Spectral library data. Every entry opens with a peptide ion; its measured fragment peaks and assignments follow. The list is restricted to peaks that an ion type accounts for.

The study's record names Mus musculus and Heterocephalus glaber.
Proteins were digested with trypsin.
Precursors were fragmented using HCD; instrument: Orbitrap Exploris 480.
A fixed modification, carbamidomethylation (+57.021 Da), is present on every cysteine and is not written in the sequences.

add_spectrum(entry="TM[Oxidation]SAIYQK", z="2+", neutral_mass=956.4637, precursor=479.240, mz=[129.102,130.087,136.076,147.113,185.093,249.091,257.160,258.145,275.171,438.236,447.242,551.323,622.358,709.391], intensity=[75,17,45,34,21,19,26,46,27,84,29,28,21,100], assignment=["y1-H2O","y1-NH3","Y immonium","y1","b2-CH4SO","b2","y2-H2O","y2-NH3","y2","y3","precursor-CH4SO(2+)","y4","y5","y6"])
Confidence: very high, 99%